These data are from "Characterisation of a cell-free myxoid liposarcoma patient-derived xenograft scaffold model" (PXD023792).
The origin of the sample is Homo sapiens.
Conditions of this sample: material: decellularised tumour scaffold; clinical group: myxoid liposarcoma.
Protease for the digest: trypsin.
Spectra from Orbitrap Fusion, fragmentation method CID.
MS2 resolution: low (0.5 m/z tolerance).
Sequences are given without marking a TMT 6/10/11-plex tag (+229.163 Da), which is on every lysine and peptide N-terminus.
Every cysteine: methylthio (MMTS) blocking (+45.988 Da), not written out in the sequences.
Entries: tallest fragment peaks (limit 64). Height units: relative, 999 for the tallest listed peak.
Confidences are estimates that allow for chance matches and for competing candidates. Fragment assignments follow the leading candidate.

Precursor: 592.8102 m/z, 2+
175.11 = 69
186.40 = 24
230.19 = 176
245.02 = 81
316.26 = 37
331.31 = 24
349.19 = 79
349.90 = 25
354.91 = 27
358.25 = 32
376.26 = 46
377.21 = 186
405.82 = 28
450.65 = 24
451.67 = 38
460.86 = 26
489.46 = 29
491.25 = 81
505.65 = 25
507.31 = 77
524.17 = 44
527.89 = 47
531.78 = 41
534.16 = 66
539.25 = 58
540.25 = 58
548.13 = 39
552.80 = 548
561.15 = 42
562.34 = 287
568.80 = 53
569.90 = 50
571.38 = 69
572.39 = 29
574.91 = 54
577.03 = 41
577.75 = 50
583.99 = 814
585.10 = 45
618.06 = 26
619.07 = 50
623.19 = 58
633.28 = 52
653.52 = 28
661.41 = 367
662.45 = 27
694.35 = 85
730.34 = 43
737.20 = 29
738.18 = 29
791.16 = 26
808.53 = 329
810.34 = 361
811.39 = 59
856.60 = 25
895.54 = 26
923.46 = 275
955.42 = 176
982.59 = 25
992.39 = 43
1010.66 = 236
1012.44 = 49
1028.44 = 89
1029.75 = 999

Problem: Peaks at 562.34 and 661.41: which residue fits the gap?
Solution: Gap of 99.07 observed, consistent with residue mass 99.07 for valine (V).

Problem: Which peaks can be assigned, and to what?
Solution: 175.11 y1 +R, 524.17 y4 +CLS, 694.35 y6 +AV, 808.53 y7 +N, 377.21 b1 +F, 491.25 b2 +N, 562.34 b3 +A, 661.41 b4 +V, 810.34 b5 +C, 923.46 b6 +L, 1010.66 b7 +S, 245.02 y2-NH3, 358.25 y3-NH3, 992.39 b7-H2O, 349.19 a1, 583.99 p-H2O++, 662.45 b4 iso1, 811.39 b5 iso1

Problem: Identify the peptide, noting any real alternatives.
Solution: FNAVCLSR, confident, 99%

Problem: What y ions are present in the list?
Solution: y1, y4, y6 and y7.

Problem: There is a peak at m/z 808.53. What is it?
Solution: The signal at m/z 808.53 is annotated y7: the last 7 residues (NAVCLSR), charge 1+.